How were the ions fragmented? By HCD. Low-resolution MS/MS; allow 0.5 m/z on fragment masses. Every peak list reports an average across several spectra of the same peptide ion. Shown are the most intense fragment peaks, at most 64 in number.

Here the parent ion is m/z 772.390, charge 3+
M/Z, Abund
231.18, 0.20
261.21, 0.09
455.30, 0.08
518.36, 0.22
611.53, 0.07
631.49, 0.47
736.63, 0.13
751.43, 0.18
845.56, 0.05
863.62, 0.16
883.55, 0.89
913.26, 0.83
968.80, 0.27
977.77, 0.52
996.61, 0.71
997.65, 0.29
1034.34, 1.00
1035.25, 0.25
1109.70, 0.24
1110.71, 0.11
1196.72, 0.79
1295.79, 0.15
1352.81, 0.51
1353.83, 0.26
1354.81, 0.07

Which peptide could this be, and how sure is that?
TM(ox)LETEELGVSILHDLSQQR
Assignment confidence: secure

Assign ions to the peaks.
[(231.18, "b2-H2O"), (518.36, "y4"), (631.49, "y5"), (883.55, "y7"), (913.26, "y16²⁺"), (968.80, "y17-H2O²⁺"), (977.77, "y17²⁺"), (996.61, "y8"), (997.65, "y8 isotope"), (1034.34, "y18²⁺"), (1109.70, "y9"), (1110.71, "y9 isotope"), (1196.72, "y10"), (1295.79, "y11"), (1352.81, "y12"), (1353.83, "y12 isotope")]

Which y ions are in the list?
y4, y5, y7, y8, y9, y10, y11, y12, y16, y17 and y18.

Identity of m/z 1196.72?
At m/z 1196.72 the ion is y10, which denotes the last 10 residues (SILHDLSQQR), charge 1+.